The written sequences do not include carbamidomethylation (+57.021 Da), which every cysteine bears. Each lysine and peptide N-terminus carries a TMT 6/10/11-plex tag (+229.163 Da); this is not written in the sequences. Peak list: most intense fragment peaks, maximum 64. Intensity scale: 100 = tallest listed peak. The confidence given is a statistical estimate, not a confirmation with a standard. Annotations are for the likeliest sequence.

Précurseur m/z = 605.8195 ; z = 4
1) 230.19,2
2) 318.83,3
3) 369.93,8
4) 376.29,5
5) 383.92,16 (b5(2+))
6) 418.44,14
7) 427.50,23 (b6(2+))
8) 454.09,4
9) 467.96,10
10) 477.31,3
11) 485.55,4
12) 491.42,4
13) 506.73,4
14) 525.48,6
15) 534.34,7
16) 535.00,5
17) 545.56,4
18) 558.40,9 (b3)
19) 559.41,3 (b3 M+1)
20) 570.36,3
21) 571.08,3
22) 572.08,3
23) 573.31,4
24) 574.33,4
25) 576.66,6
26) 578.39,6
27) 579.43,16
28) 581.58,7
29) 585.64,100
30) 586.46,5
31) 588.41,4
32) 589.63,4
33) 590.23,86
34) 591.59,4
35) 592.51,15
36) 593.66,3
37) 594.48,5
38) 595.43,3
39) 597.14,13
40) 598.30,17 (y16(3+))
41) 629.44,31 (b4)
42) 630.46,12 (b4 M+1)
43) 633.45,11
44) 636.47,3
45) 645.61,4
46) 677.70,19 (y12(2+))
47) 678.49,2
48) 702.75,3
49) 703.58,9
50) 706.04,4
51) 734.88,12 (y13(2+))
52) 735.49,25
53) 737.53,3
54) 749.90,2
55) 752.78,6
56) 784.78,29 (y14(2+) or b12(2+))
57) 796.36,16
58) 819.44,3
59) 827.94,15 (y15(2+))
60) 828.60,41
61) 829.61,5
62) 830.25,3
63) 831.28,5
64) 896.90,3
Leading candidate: QSLAHSVDFTRPGTASTM[Oxidation]LR (85%)
Mods: oxidation on M18
Monoisotopic mass: 2419.2481 Da
Explained intensity: 26%
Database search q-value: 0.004
Neutral mass: 2419.249 Da

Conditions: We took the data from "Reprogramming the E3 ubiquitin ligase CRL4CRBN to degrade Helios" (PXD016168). The sample was obtained from Homo sapiens. Conditions of this sample: run type: fraction series; strain: Jurkat; material: cells; health: T-cell acute lymphoblastic leukemia cell line; time: 4 hours; tmt channels: vehicle (DMSO) x3, ALV1 1 µM, ALV2 1 µM; fraction: 20. Protein cleavage by trypsin. Mass spectrometer: Orbitrap Fusion Lumos. Fragmentation method: CID. The fragment scans are low resolution (about ±0.5 m/z).